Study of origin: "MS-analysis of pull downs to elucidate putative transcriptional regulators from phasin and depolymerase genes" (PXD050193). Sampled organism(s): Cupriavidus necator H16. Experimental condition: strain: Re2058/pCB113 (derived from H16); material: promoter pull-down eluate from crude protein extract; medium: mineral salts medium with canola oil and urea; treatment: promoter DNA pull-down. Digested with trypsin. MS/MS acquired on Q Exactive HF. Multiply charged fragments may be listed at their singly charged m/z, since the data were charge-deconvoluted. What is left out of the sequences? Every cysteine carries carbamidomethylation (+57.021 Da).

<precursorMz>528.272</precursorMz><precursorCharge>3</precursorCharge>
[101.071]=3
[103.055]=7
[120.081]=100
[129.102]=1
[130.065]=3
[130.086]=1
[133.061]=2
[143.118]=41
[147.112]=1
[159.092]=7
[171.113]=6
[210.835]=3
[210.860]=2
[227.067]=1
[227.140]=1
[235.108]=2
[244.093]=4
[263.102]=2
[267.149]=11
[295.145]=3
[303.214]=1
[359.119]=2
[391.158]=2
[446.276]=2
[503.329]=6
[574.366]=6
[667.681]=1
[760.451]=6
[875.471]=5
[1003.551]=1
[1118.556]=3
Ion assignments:
147.112: y1
303.214: y2
503.329: y4
574.366: y5
760.451: y6
875.471: y7
1118.556: y9
171.113: b2
129.102: y1-H2O
130.086: y1-NH3
143.118: a2
235.108: int FD-CO
244.093: int DQ
263.102: int FD
267.149: int FF-CO
295.145: int FF
359.119: int DQD
391.158: int FDQ
101.071: imm. Q
120.081: imm. F
159.092: imm. W
Candidate: GLFFDQDWASLRK, probability 0.99
Theoretical neutral mass: 1581.7940 Da
Backbone bonds with an ion: 8 of 12
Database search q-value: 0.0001
Neutral mass: 1581.794 Da